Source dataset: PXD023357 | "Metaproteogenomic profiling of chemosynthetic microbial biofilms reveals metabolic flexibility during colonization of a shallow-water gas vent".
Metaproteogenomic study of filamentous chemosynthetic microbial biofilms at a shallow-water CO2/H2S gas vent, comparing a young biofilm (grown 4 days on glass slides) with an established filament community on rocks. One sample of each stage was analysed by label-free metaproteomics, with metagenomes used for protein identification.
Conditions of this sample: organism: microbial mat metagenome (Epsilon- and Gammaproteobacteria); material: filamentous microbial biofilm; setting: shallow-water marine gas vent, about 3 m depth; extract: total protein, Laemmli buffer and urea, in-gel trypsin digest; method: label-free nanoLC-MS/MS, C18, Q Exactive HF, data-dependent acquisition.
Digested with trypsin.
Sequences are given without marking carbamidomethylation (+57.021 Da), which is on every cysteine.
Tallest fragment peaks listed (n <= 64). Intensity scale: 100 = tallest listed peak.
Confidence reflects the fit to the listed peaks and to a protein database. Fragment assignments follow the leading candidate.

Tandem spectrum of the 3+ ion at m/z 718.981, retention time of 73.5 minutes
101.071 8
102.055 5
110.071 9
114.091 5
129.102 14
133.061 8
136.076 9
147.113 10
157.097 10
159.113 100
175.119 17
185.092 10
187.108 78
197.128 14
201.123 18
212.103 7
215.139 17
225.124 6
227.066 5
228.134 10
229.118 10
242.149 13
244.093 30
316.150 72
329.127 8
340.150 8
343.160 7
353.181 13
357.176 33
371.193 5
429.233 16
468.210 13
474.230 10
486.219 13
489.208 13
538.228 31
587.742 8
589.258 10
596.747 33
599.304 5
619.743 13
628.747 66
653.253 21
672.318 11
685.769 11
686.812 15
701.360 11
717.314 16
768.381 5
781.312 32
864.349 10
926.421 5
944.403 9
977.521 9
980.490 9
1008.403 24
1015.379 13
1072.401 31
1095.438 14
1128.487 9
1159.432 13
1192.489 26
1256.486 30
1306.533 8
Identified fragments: [(175.119, "y1"), (538.228, "y4"), (653.253, "y5"), (781.312, "y6"), (1015.379, "y8"), (1072.401, "y9"), (1159.432, "y10"), (1256.486, "y11"), (628.747, "y11^2+"), (685.769, "y12^2+"), (187.108, "b2"), (316.150, "b3"), (429.233, "b4"), (672.318, "b6"), (474.230, "y4-CH4SO"), (589.258, "y5-CH4SO"), (717.314, "y6-CH4SO"), (864.349, "y7-CH4SO"), (1008.403, "y9-CH4SO"), (1095.438, "y10-CH4SO"), (1192.489, "y11-CH4SO"), (596.747, "y11-CH4SO^2+"), (619.743, "y11-H2O^2+"), (1306.533, "y12-CH4SO"), (768.381, "b7-NH3"), (159.113, "a2"), (157.097, "internal PS-CO"), (185.092, "internal PS"), (201.123, "internal VE-CO"), (212.103, "internal NP"), (228.134, "internal IN"), (229.118, "internal VE"), (242.149, "internal IQ"), (244.093, "internal QD"), (343.160, "internal DIN"), (353.181, "internal EIQ-H2O"), (357.176, "internal IQD"), (371.193, "internal EIQ"), (486.219, "internal EIQD"), (101.071, "Imm-Q"), (102.055, "Imm-E")]
Call: SVEIQDINPSGSM[Oxidation]QDSM[Oxidation]ER (almost certain, 99%)
Molecular formula: C84H139N25O37S2
Intensity explained: 81%
Residues the ladder does not order: S1-V2, Q5-D6, S12-M13, S16-E18